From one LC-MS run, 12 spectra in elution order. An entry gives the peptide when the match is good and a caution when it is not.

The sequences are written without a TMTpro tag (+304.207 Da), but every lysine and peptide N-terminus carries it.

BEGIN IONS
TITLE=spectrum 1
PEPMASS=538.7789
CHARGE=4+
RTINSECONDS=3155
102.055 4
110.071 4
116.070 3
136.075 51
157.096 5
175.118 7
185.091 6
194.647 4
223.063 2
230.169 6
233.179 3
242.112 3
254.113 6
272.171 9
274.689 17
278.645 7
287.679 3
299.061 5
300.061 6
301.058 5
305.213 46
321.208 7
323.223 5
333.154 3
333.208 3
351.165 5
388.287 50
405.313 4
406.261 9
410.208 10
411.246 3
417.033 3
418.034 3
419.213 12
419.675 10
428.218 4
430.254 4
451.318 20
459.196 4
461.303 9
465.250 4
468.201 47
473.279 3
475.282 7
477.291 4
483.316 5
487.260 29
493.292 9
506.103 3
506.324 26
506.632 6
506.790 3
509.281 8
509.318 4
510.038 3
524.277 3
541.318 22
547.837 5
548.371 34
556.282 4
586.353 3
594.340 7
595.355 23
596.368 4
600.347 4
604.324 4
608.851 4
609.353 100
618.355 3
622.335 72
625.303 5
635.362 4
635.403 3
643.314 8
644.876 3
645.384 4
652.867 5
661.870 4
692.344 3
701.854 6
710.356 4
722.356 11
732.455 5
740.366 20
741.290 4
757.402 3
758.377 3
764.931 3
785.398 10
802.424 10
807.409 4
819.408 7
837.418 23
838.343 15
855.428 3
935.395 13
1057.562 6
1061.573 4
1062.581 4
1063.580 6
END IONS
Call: TSEYKPPSS(ph)PSQR, 98%
Precursor mass error: +0.3 ppm | Measured neutral mass: 2151.086 Da
Annotation: 102.055 (immonium E), 136.075 (immonium Y), 157.096 (internal PS-CO), 175.118 (y1+), 185.091 (internal PS), 278.645 (y5-H3PO4++), 305.213 (intact tag), 406.261 (b1+), 419.213 (y8-H3PO4++), 419.675 (y7++), 459.196 (y8-H2O++), 468.201 (y8++), 475.282 (b2-H2O+), 487.260 (y4+), 493.292 (b2+), 556.282 (y5-H3PO4+), 594.340 (a3+), 596.368 (internal YK), 600.347 (b5-H2O++), 604.324 (b3-H2O+), 609.353 (b5++), 622.335 (b3+), 635.362 (y9-H3PO4++), 643.314 (y6-H3PO4+), 740.366 (y7-H3PO4+), 741.290 (y6+), 757.402 (a4+), 785.398 (b4+), 837.418 (y8-H3PO4+), 838.343 (y7+), 935.395 (y8+)

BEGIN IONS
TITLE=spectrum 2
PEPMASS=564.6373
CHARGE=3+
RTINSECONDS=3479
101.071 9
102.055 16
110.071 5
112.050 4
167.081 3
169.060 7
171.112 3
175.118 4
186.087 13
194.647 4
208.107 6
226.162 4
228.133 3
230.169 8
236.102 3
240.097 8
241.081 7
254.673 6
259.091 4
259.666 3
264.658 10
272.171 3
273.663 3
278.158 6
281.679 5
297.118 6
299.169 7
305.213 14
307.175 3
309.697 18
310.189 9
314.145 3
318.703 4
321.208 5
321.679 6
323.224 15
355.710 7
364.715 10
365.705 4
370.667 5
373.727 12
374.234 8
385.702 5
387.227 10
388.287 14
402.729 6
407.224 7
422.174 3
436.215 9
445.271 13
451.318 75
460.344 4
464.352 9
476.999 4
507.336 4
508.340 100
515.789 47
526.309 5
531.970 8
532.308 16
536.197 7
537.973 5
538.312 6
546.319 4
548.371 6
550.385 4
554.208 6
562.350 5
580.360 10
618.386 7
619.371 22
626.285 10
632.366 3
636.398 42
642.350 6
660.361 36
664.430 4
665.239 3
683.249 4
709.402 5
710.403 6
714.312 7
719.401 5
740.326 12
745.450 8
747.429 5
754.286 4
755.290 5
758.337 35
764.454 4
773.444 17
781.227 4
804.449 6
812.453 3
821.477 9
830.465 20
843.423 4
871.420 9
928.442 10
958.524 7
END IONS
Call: S(ph)ATNLGQQGK, 98%
Precursor mass error: +0.0 ppm | Measured neutral mass: 1690.890 Da
Annotation: 101.071 (immonium Q), 171.112 (internal LG), 186.087 (internal GQ), 226.162 (y1++), 228.133 (internal NL), 254.673 (y2++), 299.169 (internal LGQ), 305.213 (intact tag), 310.189 (y3-NH3++), 314.145 (internal GQQ), 318.703 (y3++), 402.729 (y5-NH3++), 445.271 (b2-H3PO4+), 451.318 (y1+), 508.340 (y2+), 546.319 (b3-H3PO4+), 618.386 (y3-H2O+), 619.371 (y3-NH3+), 626.285 (b3-H2O+), 636.398 (y3+), 660.361 (b4-H3PO4+), 740.326 (b4-H2O+), 747.429 (y4-NH3+), 758.337 (b4+), 764.454 (y4+), 773.444 (b5-H3PO4+), 804.449 (y5-NH3+), 821.477 (y5+), 830.465 (b6-H3PO4+), 843.423 (a5+), 871.420 (b5+), 928.442 (b6+), 958.524 (b7-H3PO4+)

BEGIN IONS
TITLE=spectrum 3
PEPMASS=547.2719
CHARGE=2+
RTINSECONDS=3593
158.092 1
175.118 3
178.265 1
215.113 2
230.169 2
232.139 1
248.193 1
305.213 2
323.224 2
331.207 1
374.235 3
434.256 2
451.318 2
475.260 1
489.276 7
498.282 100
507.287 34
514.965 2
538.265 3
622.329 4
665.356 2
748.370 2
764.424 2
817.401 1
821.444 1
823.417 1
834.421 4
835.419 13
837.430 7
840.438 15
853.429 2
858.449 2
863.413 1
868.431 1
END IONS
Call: S(ph)FGSVGR, 95%
Precursor mass error: +0.3 ppm | Measured neutral mass: 1092.529 Da
Annotation: 158.092 (y1-NH3+), 175.118 (y1+), 215.113 (y2-NH3+), 232.139 (y2+), 305.213 (intact tag), 331.207 (y3+), 475.260 (y5+), 498.282 (parent-H3PO4++), 538.265 (parent-H2O++), 622.329 (y6+), 665.356 (b4-H3PO4+), 764.424 (b5-H3PO4+), 821.444 (b6-H3PO4+)

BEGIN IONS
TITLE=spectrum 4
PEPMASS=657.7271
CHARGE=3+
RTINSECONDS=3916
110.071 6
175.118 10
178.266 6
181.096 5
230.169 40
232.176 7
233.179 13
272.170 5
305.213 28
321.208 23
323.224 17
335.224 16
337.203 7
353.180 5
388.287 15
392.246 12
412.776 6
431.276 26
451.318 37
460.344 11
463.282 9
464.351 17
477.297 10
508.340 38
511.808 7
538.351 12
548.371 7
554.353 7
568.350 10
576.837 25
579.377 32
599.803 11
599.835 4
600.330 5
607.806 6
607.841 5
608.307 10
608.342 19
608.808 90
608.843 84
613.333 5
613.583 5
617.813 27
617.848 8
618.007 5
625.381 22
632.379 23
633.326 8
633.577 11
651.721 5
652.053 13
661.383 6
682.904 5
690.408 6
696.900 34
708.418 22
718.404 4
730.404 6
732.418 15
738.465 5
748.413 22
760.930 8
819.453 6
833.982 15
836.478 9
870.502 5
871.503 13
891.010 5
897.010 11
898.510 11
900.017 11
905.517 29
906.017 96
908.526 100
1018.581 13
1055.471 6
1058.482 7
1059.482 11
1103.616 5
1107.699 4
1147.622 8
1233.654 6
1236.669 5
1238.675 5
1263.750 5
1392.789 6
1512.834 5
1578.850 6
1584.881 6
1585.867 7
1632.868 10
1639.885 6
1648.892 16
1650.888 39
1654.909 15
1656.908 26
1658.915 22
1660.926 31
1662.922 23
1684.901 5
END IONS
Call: SKES(-h2o)LQEAGK, 90%
Precursor mass error: -1.2 ppm | Measured neutral mass: 1970.159 Da
Annotation: 305.213 (intact tag), 392.246 (b1+), 412.776 (b2++), 451.318 (y1+), 477.297 (b3++), 508.340 (y2+), 511.808 (b4++), 568.350 (b5++), 579.377 (y3+), 632.379 (b6++), 651.721 (parent-H2O+++), 652.053 (parent-NH3+++), 690.408 (y4-H2O+), 696.900 (b7++), 708.418 (y4+), 732.418 (b8++), 760.930 (b9++), 819.453 (y5-NH3+), 836.478 (y5+), 1018.581 (y7+), 1147.622 (y8+), 1263.750 (b6+), 1392.789 (b7+)

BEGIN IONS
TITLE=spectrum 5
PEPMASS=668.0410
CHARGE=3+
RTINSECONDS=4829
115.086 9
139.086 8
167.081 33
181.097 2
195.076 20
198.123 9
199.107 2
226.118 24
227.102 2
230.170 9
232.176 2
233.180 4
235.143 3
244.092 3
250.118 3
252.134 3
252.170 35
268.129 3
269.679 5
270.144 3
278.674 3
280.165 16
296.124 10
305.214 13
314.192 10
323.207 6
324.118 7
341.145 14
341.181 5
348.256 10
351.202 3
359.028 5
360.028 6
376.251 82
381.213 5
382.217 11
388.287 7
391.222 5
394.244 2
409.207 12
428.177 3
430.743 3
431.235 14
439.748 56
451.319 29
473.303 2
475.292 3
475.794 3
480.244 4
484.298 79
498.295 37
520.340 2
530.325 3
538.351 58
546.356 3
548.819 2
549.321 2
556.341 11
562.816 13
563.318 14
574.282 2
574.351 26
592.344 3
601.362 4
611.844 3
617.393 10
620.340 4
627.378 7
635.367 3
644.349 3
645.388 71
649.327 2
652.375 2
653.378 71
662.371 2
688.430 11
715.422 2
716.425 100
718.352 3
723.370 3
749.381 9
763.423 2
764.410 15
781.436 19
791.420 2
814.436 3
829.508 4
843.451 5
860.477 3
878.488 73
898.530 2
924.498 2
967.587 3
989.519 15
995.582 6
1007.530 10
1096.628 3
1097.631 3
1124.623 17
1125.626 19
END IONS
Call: APTAALS(-h2o)PEPQDSK, 90%
Precursor mass error: -0.8 ppm | Measured neutral mass: 2001.101 Da
Annotation: 139.086 (internal S(-h2o)P-CO), 167.081 (internal S(-h2o)P), 181.097 (internal PT-H2O), 198.123 (internal PQ-CO), 199.107 (internal PT), 226.118 (internal PQ), 227.102 (internal PE), 244.092 (internal QD), 252.134 (internal PTA-H2O), 269.679 (y2++), 270.144 (internal PTA), 280.165 (internal LS(-h2o)P), 296.124 (internal S(-h2o)PE), 305.214 (intact tag), 341.145 (internal PQD), 341.181 (internal PTAA), 348.256 (a1+), 351.202 (internal ALS(-h2o)P), 376.251 (b1+), 382.217 (y4-H2O++), 391.222 (y4++), 409.207 (internal LS(-h2o)PE), 428.177 (internal PQDS), 430.743 (y5-H2O++), 431.235 (y5-NH3++), 439.748 (y5++), 451.319 (y1+), 473.303 (b2+), 520.340 (y2-H2O+), 538.351 (y2+), 546.356 (a3+), 556.341 (b3-H2O+), 574.351 (b3+), 617.393 (a4+), 627.378 (b4-H2O+), 635.367 (y3-H2O+), 645.388 (b4+), 653.378 (y3+), 662.371 (parent-NH3+++), 688.430 (a5+), 716.425 (b5+), 763.423 (y4-H2O+), 764.410 (y4-NH3+), 781.436 (y4+), 829.508 (b6+), 860.477 (y5-H2O+), 878.488 (y5+), 898.530 (b7+), 967.587 (a8+), 989.519 (y6-H2O+), 995.582 (b8+), 1007.530 (y6+), 1096.628 (a9+), 1097.631 (a9+ isotope), 1124.623 (b9+), 1125.626 (b9+ isotope)

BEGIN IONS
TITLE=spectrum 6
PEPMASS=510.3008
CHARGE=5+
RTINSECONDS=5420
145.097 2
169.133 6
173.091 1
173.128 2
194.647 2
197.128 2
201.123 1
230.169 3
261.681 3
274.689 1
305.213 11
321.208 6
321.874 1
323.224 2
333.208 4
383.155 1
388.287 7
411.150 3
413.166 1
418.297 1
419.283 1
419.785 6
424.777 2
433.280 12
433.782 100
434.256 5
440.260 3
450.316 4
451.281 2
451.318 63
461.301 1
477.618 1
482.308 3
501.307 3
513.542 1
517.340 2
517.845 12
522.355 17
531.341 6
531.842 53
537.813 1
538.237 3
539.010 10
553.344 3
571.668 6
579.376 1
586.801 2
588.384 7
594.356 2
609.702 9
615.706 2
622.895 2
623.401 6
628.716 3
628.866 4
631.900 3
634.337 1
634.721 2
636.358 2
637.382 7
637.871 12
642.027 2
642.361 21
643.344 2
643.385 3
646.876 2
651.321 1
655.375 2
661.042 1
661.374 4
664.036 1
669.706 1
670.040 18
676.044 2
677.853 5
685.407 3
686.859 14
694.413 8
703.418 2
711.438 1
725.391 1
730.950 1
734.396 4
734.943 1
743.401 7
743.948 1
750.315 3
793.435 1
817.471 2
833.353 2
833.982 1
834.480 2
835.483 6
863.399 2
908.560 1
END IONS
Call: EKPVLSIRT(ph)PDTAK, 98%
Precursor mass error: +0.8 ppm | Measured neutral mass: 2546.468 Da
Annotation: 145.097 (internal TA-CO), 169.133 (internal PV-CO), 173.091 (internal TA), 173.128 (internal LS-CO), 197.128 (internal PV), 201.123 (internal LS), 261.681 (y2++), 305.213 (intact tag), 424.777 (b2-H2O++), 433.782 (b2++), 434.256 (b1+), 451.318 (y1+), 482.308 (b3++), 522.355 (y2+), 531.842 (b4++), 537.813 (y7-H3PO4++), 538.237 (internal SIRT(ph)), 571.668 (b9+++), 579.376 (b5-H2O++), 586.801 (y7++), 588.384 (b5++), 594.356 (y8-H3PO4++), 622.895 (b6-H2O++), 623.401 (y3+), 631.900 (b6++), 634.337 (y8-H2O++), 637.871 (y9-H3PO4++), 642.361 (b11+++), 643.344 (y8++), 676.044 (b12+++), 677.853 (y9-H2O++), 686.859 (y9++), 694.413 (y10-H3PO4++), 734.396 (y10-H2O++), 743.401 (y10++), 743.948 (y11-H3PO4++), 817.471 (y5-H2O+), 835.483 (y5+)

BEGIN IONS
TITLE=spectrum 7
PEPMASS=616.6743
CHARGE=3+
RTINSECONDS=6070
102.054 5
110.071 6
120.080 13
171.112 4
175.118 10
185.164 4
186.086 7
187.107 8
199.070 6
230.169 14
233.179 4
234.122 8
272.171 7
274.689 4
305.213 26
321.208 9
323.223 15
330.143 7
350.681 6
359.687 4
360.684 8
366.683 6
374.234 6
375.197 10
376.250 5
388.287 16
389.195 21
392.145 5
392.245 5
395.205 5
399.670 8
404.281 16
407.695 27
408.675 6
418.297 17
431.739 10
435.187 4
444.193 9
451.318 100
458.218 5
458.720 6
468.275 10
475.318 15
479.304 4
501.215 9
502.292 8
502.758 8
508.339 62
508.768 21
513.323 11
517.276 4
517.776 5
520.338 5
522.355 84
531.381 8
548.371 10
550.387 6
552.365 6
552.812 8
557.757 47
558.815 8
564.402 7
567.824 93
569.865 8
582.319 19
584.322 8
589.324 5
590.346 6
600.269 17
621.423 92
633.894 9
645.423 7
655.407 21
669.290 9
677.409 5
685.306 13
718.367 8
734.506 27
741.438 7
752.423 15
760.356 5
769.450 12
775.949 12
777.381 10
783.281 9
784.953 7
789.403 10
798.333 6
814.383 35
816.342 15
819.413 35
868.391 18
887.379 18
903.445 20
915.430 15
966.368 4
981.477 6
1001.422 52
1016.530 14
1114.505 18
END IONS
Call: S(ph)GASEANLIVAK, 80%
Measured neutral mass: 1847.001 Da
Annotation: 102.054 (immonium E), 305.213 (intact tag), 451.318 (y1+), 502.292 (b3-H3PO4+), 522.355 (y2+), 589.324 (b4-H3PO4+), 600.269 (b3+), 621.423 (y3+), 669.290 (b4-H2O+), 718.367 (b5-H3PO4+), 734.506 (y4+), 789.403 (b6-H3PO4+), 798.333 (b5-H2O+), 816.342 (b5+), 887.379 (b6+), 903.445 (b7-H3PO4+), 1001.422 (b7+), 1016.530 (b8-H3PO4+), 1114.505 (b8+)

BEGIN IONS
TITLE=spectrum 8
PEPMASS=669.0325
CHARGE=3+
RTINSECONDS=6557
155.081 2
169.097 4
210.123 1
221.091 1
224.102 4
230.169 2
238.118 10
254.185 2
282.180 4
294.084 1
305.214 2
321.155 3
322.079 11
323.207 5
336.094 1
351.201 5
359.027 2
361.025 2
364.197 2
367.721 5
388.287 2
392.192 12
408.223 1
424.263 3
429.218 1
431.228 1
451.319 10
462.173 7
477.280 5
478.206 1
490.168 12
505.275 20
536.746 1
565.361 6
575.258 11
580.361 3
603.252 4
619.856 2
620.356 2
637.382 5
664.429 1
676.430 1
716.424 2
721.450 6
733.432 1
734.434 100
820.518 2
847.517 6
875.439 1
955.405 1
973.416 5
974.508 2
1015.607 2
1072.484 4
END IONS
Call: IDSGS(ph)EVIVGVNK, 75% / IDS(ph)GSEVIVGVNK, 10%
The peaks do not settle the modification site.
Measured neutral mass: 2004.076 Da
Annotation (first sequence): 305.214 (intact tag), 451.319 (y1+), 565.361 (y2+), 620.356 (b3+), 664.429 (y3+), 721.450 (y4+), 820.518 (y5+), 875.439 (b6-H3PO4+), 955.405 (b6-H2O+), 973.416 (b6+), 974.508 (b7-H3PO4+), 1072.484 (b7+)

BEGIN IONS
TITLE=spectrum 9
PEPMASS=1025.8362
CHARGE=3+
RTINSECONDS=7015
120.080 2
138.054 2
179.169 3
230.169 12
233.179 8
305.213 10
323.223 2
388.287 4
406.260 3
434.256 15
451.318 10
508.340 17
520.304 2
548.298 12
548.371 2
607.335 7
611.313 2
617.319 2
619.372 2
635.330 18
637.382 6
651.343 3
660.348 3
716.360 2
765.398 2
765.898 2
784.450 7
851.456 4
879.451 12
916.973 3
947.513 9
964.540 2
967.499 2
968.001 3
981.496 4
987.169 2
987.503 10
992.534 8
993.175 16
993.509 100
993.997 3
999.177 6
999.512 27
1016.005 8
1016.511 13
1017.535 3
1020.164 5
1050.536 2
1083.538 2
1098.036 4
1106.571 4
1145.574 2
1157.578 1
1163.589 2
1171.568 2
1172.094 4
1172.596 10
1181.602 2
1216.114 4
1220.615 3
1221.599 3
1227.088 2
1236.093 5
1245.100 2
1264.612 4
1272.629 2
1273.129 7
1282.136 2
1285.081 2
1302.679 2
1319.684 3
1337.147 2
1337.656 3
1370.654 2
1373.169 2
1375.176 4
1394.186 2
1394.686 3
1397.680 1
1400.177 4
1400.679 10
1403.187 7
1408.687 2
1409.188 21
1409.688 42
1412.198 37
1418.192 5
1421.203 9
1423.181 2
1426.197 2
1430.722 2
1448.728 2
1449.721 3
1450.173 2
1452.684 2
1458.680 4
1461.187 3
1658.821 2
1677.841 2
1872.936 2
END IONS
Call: ENSPFINNVEVERES(ph)YFEGK, 98%
Precursor mass error: -0.5 ppm | Measured neutral mass: 3074.487 Da
Annotation: 120.080 (immonium F), 305.213 (intact tag), 406.260 (a1+), 434.256 (b1+), 451.318 (y1+), 508.340 (y2+), 520.304 (a2+), 548.298 (b2+), 607.335 (a3+), 617.319 (b3-H2O+), 619.372 (y3-H2O+), 635.330 (b3+), 637.382 (y3+), 651.343 (y8-H3PO4++), 765.398 (y10-H3PO4++), 765.898 (y10-H3PO4++ isotope), 784.450 (y4+), 851.456 (a5+), 879.451 (b5+), 916.973 (b13++), 947.513 (y5+), 964.540 (a6+), 981.496 (b14++), 992.534 (b6+), 993.175 (parent-H3PO4+++), 1016.005 (b15-H3PO4++), 1016.511 (b15-H3PO4++ isotope), 1020.164 (parent-NH3+++), 1106.571 (b7+), 1145.574 (y7-H3PO4+), 1172.094 (y17-H3PO4++), 1172.596 (y17-H3PO4++ isotope), 1220.615 (b8+), 1264.612 (y18++), 1272.629 (y19-H3PO4++), 1319.684 (b9+), 1430.722 (b10-H2O+), 1448.728 (b10+), 1449.721 (b10+ isotope), 1658.821 (b12-H2O+)

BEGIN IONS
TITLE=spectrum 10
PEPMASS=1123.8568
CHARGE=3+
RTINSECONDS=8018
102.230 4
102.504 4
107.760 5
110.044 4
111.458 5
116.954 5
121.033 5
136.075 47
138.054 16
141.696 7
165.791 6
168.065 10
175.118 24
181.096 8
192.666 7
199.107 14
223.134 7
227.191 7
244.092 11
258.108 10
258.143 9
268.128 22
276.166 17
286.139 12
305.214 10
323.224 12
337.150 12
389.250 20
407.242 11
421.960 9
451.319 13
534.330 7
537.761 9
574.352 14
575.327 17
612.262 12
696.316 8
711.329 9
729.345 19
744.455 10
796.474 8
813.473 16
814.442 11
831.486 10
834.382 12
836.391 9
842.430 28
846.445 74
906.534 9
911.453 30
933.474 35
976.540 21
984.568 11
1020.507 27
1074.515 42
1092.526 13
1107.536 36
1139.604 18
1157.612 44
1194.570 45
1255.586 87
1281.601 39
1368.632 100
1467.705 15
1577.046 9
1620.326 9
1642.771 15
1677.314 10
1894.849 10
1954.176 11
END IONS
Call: SS(ph)LGLSYYPTSSTSSVSSSSSSPSSWLTR, 65% / S(ph)SLGLSYYPTSSTSSVSSSSSSPSSWLTR, 30%
The peaks do not settle the modification site.
Measured neutral mass: 3368.549 Da
Annotation (first sequence): 136.075 (immonium Y), 175.118 (y1+), 181.096 (internal PT-H2O), 199.107 (internal PT), 258.143 (internal GLS), 268.128 (internal PTS-H2O), 276.166 (y2+), 286.139 (internal PTS), 305.214 (intact tag), 389.250 (y3+), 574.352 (b3-H3PO4+), 575.327 (y4+), 729.345 (b4+), 744.455 (b5-H3PO4+), 814.442 (a5+), 831.486 (b6-H3PO4+), 842.430 (b5+), 846.445 (y7+), 911.453 (b6-H2O+), 933.474 (y8+), 1020.507 (y9+), 1074.515 (b7-H2O+), 1092.526 (b7+), 1107.536 (y10+), 1157.612 (b8-H3PO4+), 1194.570 (y11+), 1255.586 (b8+), 1281.601 (y12+), 1368.632 (y13+), 1467.705 (y14+)

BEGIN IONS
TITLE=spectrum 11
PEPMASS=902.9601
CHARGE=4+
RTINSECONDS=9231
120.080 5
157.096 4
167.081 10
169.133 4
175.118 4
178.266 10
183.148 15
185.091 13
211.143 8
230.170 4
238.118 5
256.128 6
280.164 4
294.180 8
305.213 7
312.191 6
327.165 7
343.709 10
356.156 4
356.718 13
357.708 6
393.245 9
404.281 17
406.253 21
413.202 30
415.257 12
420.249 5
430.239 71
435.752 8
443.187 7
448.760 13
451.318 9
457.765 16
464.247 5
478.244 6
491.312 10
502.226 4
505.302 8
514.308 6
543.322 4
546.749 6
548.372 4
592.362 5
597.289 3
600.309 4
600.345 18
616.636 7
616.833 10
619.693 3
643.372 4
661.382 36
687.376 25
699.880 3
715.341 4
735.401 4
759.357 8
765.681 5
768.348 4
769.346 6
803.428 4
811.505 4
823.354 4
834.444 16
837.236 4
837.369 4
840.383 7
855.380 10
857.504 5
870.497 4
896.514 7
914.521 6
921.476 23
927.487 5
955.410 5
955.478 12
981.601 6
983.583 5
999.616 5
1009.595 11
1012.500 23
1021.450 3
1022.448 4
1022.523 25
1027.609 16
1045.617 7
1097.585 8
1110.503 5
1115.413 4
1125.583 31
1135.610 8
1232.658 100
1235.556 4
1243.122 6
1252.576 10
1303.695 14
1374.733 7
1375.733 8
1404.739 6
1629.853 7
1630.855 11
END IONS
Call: VSTS(ph)PVGLPSIDPSGNSPSAAAPLTSFSGIPGTR, 98%
Precursor mass error: +0.5 ppm | Measured neutral mass: 3607.811 Da
Annotation: 120.080 (immonium F), 157.096 (internal VG), 167.081 (internal PS-H2O), 175.118 (y1+), 183.148 (internal LP-CO), 185.091 (internal PS), 211.143 (internal LP), 238.118 (internal PSA-H2O), 256.128 (internal PSA), 294.180 (internal PLT-H2O), 305.213 (intact tag), 312.191 (internal PLT), 327.165 (internal PSAA), 356.156 (internal PSGN), 404.281 (b1+), 413.202 (internal PSID), 430.239 (y4+), 443.187 (internal PSGNS), 491.312 (b2+), 543.322 (y5+), 592.362 (b3+), 597.289 (internal PSIDPS), 600.345 (y6+), 616.833 (y12++), 661.382 (b4-H3PO4+), 687.376 (y7+), 759.357 (b4+), 834.444 (y8+), 857.504 (b6-H3PO4+), 914.521 (b7-H3PO4+), 921.476 (y9+), 927.487 (a6+), 955.478 (b6+), 1012.500 (b7+), 1022.523 (y10+), 1027.609 (b8-H3PO4+), 1097.585 (a8+), 1125.583 (b8+), 1135.610 (y11+), 1232.658 (y12+), 1303.695 (y13+), 1374.733 (y14+), 1375.733 (y14+ isotope), 1404.739 (b11-H2O+), 1629.853 (y17+), 1630.855 (y17+ isotope)

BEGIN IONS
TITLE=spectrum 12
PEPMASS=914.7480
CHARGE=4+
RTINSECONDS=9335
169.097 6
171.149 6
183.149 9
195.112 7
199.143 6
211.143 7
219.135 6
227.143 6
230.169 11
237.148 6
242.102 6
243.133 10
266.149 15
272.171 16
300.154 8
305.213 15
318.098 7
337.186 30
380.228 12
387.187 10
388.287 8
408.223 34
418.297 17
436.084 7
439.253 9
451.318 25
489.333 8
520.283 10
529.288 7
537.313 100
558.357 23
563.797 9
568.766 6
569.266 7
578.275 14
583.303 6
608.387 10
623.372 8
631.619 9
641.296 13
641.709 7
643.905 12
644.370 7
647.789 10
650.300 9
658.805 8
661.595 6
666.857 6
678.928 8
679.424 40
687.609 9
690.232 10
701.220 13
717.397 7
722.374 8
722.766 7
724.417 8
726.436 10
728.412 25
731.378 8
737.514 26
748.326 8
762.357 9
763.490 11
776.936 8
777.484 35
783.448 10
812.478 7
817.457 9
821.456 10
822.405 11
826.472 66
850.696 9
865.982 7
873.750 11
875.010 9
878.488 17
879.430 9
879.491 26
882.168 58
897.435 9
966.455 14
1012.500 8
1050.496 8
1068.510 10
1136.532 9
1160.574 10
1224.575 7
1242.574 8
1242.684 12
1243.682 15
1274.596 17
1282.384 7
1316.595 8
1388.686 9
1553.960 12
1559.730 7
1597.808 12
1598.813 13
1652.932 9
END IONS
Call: KPAAGLS(ph)AAPVPPAAAPLLDFSSDSVPPAPR, 85%
Precursor mass error: -1.2 ppm | Measured neutral mass: 3654.963 Da
Annotation: 266.149 (internal PPA), 272.171 (y2+), 305.213 (intact tag), 337.186 (internal PPAA), 408.223 (internal PPAAA), 439.253 (internal PLLD), 520.283 (y5-NH3+), 537.313 (y5+), 608.387 (b7-H3PO4++), 643.905 (b8-H3PO4++), 679.424 (b9-H3PO4++), 728.412 (b9++), 737.514 (b1+), 776.936 (b10++), 777.484 (b11-H3PO4++), 826.472 (b11++), 1012.500 (y10+), 1274.596 (y12+), 1553.960 (b11-H3PO4+), 1597.808 (y15+), 1598.813 (y15+ isotope)

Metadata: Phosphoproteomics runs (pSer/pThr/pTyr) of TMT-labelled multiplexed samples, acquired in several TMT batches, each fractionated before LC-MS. Sample conditions: fraction: 1. Proteolysis: trypsin. The data were collected using HCD fragmentation.